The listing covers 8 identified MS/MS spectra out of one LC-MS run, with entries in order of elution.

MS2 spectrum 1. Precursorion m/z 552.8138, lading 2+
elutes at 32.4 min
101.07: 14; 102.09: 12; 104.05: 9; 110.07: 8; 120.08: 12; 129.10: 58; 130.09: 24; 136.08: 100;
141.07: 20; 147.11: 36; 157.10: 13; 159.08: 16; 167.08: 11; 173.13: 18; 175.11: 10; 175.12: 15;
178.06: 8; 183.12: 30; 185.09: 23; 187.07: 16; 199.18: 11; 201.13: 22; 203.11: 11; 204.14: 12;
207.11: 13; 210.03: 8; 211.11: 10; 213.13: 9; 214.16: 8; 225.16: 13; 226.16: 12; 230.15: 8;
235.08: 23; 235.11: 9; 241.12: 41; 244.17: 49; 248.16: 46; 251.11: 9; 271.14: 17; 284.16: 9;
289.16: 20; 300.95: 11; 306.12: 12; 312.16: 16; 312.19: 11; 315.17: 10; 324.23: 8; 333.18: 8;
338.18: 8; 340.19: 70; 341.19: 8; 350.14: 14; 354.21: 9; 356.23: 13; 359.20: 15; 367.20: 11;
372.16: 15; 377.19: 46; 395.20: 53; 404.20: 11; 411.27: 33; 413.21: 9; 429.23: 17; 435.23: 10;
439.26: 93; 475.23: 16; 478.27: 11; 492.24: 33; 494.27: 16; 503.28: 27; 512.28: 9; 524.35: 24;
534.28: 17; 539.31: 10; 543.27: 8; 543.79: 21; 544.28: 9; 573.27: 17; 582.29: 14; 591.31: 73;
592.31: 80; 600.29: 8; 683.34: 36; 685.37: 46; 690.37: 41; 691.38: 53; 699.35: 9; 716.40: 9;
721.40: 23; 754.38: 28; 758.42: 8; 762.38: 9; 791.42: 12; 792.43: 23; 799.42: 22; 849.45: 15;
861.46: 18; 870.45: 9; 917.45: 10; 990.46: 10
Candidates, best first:
#1 VGNIKDYAPK, confident
Formula: C50H81N13O15
Peaks accounted for:
* 129.10 = a2
* 130.09 = y1-NH3
* 136.08 = imm Y
* 147.11 = y1
* 157.10 = b2
* 226.16 = y2-H2O
* 244.17 = y2
* 271.14 = b3
* 350.14 = DYA internal
* 356.23 = NIK internal
* 367.20 = b4-NH3
* 478.27 = y4
* 503.28 = y9 2+
* 721.40 = y6
* 861.46 = b8

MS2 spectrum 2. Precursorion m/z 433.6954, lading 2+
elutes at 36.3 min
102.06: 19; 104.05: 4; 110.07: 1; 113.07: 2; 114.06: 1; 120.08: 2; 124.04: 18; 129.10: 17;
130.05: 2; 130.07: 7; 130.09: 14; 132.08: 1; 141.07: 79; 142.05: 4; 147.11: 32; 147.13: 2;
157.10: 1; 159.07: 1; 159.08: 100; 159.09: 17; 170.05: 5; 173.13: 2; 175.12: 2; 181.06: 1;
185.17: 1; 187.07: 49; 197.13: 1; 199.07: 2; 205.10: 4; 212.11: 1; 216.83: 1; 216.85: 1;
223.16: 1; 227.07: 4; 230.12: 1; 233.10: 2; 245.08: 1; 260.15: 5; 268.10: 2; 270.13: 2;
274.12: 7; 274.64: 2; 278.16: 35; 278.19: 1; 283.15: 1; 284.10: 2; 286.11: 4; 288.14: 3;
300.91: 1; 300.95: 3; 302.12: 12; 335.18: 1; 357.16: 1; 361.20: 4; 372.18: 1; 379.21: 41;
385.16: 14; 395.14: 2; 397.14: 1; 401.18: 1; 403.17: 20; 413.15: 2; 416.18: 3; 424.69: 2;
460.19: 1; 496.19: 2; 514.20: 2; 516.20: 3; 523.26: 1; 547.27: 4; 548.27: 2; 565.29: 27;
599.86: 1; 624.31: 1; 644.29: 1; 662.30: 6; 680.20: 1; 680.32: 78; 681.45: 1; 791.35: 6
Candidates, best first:
#1 GEDWTMK, confident
Formula: C37H55N9O13S
Peaks accounted for:
* 102.06 = imm E
* 104.05 = imm M
* 129.10 = y1-H2O
* 130.09 = y1-NH3
* 147.11 = y1
* 159.08 = a2
* 159.09 = imm W
* 187.07 = b2
* 205.10 = TM-CO internal
* 227.07 = ED-H2O internal
* 233.10 = TM internal
* 245.08 = ED internal
* 260.15 = y2-H2O
* 270.13 = WT-H2O internal
* 274.12 = DW-CO internal
* 274.64 = y4-NH3 2+
* 278.16 = y2
* 283.15 = y4 2+
* 288.14 = WT internal
* 302.12 = DW internal
* 361.20 = y3-H2O
* 379.21 = y3
* 385.16 = DWT-H2O internal
* 403.17 = DWT internal
* 424.69 = p-H2O 2+
* 547.27 = y4-H2O
* 565.29 = y4
* 662.30 = y5-H2O
* 680.32 = y5
* 791.35 = y6-H2O

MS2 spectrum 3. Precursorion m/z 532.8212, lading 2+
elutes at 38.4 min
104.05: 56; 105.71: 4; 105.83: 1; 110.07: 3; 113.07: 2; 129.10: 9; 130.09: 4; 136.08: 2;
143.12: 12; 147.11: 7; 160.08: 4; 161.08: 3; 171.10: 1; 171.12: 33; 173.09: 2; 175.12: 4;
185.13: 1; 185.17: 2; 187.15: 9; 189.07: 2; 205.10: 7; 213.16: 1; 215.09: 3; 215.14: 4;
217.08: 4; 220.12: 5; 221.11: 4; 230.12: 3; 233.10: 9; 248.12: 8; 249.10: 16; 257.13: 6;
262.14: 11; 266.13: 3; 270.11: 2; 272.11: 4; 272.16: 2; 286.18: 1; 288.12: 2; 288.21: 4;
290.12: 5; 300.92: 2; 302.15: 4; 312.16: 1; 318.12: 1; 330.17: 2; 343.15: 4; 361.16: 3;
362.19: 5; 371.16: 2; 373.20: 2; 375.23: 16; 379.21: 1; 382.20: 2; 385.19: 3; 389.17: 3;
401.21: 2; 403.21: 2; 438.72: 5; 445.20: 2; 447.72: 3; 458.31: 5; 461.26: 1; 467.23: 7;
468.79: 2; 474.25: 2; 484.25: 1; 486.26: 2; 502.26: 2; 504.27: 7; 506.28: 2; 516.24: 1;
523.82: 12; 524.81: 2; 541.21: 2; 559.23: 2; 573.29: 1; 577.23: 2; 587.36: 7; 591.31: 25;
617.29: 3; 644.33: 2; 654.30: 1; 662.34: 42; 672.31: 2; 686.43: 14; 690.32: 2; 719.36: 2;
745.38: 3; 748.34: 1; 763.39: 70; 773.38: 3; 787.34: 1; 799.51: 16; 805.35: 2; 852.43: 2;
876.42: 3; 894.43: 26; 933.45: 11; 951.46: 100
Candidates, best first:
#1 QHIVEGLIR, fairly confident
Formula: C47H81N15O13
Peaks accounted for:
* 110.07 = imm H
* 175.12 = y1
* 248.12 = b2-H2O
* 249.10 = b2-NH3
* 266.13 = b2
* 288.21 = y2
* 362.19 = b3-NH3
* 379.21 = b3
* 458.31 = y4
* 461.26 = b4-NH3
* 468.79 = y8 2+
* 523.82 = p-H2O 2+
* 587.36 = y5
* 686.43 = y6
* 799.51 = y7
Likely co-fragmented peptide: IGMTASELDK (2+), giving y1 147.11, b2 171.12, y2 262.14, b3 302.15, y3 375.23, b4 403.21, y4 504.27, y5 591.31, y6 662.34, b7 690.32, y7 763.39, y8 894.43, y9 951.46

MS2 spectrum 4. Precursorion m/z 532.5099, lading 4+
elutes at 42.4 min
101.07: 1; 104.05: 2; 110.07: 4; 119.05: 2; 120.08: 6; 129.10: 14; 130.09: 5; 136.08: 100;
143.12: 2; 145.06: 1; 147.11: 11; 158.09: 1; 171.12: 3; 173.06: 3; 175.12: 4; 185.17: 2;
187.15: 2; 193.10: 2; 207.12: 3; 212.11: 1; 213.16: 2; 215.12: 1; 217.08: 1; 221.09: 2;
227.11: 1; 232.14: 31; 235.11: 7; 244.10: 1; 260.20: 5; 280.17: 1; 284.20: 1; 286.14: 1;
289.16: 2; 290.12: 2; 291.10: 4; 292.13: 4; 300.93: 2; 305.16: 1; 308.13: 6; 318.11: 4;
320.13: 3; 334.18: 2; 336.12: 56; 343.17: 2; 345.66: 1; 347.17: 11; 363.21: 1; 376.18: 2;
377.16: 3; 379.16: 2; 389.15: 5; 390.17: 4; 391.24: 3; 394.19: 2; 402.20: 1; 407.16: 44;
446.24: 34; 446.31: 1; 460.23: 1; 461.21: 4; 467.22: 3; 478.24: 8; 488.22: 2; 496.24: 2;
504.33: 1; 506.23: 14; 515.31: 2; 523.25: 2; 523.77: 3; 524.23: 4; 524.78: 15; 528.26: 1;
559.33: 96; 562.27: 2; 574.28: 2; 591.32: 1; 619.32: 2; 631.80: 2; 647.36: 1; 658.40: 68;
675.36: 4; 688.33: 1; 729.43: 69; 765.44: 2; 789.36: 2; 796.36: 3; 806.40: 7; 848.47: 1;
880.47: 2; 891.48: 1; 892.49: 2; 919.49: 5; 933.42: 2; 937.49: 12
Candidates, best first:
#1 QQHFPNLDTIHNYEQDK, fairly confident
Formula: C93H135N27O31
Peaks accounted for:
* 101.07 = a1
* 110.07 = imm H
* 120.08 = imm F
* 129.10 = y1-H2O
* 130.09 = y1-NH3
* 136.08 = imm Y
* 147.11 = y1
* 343.17 = NLD internal
* 376.18 = b3-H2O
* 377.16 = b3-NH3
* 390.17 = y6-NH3 2+
* 394.19 = b3
* 407.16 = NYE internal
* 467.22 = y7 2+
* 496.24 = HFPN internal
* 523.25 = b4-H2O
* 523.77 = y8 2+
* 524.23 = b4-NH3
* 528.26 = p-NH3 4+
* 574.28 = y9 2+
* 631.80 = y10 2+
* 688.33 = y11 2+
* 796.36 = y6
* 933.42 = y7
Likely co-fragmented peptide: KGDNFIMLK (2+), giving y2 260.20, y3 391.24, y4 504.33, b5 562.27, b6 675.36, y6 765.44, b7 806.40, y7 880.47, b8 919.49, y8 937.49

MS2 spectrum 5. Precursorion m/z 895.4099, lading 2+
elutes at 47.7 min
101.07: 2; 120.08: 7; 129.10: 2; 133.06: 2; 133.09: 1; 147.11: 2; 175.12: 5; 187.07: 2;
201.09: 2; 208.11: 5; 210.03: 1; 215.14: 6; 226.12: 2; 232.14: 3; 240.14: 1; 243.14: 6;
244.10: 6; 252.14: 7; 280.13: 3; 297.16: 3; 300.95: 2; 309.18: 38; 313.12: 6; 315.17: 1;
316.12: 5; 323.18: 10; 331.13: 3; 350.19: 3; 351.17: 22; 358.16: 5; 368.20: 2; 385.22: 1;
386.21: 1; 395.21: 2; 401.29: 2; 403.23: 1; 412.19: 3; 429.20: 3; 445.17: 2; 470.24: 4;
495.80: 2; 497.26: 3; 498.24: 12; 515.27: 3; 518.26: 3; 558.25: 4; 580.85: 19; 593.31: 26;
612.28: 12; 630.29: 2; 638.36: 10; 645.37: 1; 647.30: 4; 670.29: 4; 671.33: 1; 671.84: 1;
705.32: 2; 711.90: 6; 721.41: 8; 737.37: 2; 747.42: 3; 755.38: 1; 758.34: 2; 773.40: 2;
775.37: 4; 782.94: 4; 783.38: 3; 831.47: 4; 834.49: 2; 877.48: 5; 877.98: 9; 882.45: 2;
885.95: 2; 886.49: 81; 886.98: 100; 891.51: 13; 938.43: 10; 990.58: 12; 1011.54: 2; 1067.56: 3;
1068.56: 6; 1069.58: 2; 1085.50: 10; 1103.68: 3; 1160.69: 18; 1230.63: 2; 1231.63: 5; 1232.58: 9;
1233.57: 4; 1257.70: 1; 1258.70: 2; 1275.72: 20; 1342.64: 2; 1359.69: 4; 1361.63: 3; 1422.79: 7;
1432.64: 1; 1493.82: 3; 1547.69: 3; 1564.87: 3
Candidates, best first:
#1 LEDAEFFYQEDQQK, fairly confident
Formula: C80H112N18O29
Organism: Leuconostoc gelidum
Peaks accounted for:
* 101.07 = imm Q
* 120.08 = imm F
* 129.10 = y1-H2O
* 147.11 = y1
* 215.14 = a2
* 243.14 = b2
* 358.16 = b3
* 385.22 = y3-H2O
* 386.21 = y3-NH3
* 403.23 = y3
* 429.20 = b4
* 518.26 = y4
* 558.25 = b5
* 647.30 = y5
* 705.32 = b6
* 758.34 = y6-NH3
* 775.37 = y6
* 938.43 = y7
* 1085.50 = y8
* 1232.58 = y9
* 1432.64 = y11
* 1547.69 = y12
Likely co-fragmented peptide: QPAAFNGIVGLKPTYGR (2+), giving y1 175.12, b2 226.12, y2 232.14, b3 297.16, b4 368.20, y3 395.21, b5 515.27, y5 593.31, y7 834.49, y8 891.51, y9 990.58, y10 1103.68, y11 1160.69

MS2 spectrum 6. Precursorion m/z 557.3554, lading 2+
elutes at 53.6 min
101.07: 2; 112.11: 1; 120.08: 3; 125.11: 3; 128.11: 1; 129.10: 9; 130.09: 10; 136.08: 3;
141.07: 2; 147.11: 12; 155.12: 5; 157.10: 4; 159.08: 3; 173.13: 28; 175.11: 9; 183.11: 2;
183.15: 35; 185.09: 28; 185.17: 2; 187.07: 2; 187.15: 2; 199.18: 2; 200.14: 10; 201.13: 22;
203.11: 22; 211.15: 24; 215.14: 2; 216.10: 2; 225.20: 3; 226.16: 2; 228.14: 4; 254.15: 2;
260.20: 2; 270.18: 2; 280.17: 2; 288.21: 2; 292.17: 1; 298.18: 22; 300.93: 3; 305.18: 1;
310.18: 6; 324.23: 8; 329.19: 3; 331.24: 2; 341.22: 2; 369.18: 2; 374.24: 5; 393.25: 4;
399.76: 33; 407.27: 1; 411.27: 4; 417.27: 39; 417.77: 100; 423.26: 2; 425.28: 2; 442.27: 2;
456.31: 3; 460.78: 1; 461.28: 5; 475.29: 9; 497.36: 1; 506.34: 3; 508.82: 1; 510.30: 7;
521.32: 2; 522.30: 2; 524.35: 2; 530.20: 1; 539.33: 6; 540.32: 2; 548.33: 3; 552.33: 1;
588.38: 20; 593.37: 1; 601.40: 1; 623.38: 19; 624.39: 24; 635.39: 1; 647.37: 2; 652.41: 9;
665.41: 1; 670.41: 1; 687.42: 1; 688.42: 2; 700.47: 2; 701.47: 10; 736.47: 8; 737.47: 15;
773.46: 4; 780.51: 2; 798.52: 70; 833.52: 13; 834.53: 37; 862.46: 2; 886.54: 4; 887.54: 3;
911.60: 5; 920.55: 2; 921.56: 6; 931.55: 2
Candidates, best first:
#1 TTIPILTNIK, confident
Formula: C51H92N12O15
Peaks accounted for:
* 129.10 = y1-H2O
* 130.09 = y1-NH3
* 147.11 = y1
* 175.11 = a2
* 185.09 = b2-H2O
* 203.11 = b2
* 260.20 = y2
* 298.18 = b3-H2O
* 324.23 = IPI internal
* 329.19 = LTN internal
* 374.24 = y3
* 399.76 = y7 2+
* 425.28 = TIPI internal
* 442.27 = ILTN internal
* 456.31 = y8 2+
* 475.29 = y4
* 539.33 = PILTN internal
* 588.38 = y5
* 652.41 = PILTNI internal
* 701.47 = y6
* 780.51 = y7-H2O
* 798.52 = y7
* 911.60 = y8

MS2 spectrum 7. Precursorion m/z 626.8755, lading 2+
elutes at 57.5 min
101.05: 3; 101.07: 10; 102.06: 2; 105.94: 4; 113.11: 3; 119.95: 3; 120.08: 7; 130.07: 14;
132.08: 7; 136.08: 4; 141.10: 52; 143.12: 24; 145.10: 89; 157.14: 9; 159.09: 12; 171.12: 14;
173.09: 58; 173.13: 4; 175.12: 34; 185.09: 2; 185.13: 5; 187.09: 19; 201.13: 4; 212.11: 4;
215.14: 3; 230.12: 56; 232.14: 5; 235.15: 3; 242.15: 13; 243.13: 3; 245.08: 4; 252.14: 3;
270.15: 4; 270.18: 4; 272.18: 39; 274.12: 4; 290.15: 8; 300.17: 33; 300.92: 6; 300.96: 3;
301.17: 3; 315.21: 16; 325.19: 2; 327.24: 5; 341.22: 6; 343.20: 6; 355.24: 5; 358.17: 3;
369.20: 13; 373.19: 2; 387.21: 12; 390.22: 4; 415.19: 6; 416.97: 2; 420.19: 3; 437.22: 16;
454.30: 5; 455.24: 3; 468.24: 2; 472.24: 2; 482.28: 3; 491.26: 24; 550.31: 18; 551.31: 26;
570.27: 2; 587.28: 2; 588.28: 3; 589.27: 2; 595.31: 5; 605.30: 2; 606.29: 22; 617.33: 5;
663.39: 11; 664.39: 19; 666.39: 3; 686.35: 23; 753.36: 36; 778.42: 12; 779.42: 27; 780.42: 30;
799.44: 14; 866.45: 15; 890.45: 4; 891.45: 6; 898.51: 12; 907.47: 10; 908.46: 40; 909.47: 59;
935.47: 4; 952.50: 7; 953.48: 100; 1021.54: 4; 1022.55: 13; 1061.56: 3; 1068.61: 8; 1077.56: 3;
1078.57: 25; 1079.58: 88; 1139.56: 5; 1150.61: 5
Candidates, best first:
#1 AIGLVIPELDGR, fairly confident
Formula: C56H97N15O17
Peaks accounted for:
* 102.06 = imm E
* 157.14 = a2
* 175.12 = y1
* 185.13 = b2
* 232.14 = y2
* 242.15 = b3
* 327.24 = a4
* 355.24 = b4
* 686.35 = y6
* 799.44 = y7
* 898.51 = y8
* 1068.61 = y10
Likely co-fragmented peptide: TAGLEDIIFDR (2+), giving b2 173.09, b3 230.12, y2 290.15, b4 343.20, y3 437.22, b5 472.24, y4 550.31, b6 587.28, y5 663.39, y6 778.42, y7 907.47

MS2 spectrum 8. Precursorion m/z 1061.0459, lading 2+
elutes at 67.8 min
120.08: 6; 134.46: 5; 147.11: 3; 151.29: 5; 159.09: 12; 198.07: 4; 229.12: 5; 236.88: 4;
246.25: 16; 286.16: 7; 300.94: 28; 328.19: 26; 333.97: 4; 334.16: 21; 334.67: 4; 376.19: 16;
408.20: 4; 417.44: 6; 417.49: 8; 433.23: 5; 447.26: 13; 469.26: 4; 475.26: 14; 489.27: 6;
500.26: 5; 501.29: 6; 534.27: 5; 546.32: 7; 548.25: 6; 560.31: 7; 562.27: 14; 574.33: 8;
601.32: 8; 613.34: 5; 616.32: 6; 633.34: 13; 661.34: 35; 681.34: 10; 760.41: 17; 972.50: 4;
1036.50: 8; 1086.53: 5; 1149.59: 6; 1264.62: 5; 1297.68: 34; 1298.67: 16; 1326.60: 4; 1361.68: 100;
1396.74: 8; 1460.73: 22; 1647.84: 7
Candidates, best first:
#1 VDLFWVPDLSEM[+15.9949]LANVEK, confident
Formula: C97H149N21O30S
Peaks accounted for:
* 120.08 = imm F
* 147.11 = y1
* 159.09 = imm W
* 229.12 = DL internal
* 286.16 = WV internal
* 328.19 = b3
* 334.16 = FW internal
* 376.19 = DLF internal
* 475.26 = b4
* 489.27 = y4
* 546.32 = LFWV internal
* 560.31 = y5
* 562.27 = DLFW internal
* 633.34 = a5
* 661.34 = b5
* 681.34 = y12 2+
* 760.41 = b6
* 972.50 = b8
* 1036.50 = y9
* 1149.59 = y10
* 1264.62 = y11
* 1297.68 = y12-CH4SO
* 1361.68 = y12
* 1460.73 = y13

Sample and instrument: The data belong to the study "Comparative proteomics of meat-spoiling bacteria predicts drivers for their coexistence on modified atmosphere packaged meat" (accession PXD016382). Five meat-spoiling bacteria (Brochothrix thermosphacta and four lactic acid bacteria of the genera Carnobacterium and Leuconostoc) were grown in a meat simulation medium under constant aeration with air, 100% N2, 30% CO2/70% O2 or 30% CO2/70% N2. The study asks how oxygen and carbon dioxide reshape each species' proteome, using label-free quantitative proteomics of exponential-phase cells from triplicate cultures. Sample conditions: material: bacterial cells; medium: meat simulation medium; time: exponential growth phase. The digest was prepared with trypsin. These are HCD spectra acquired on Q Exactive HF-X.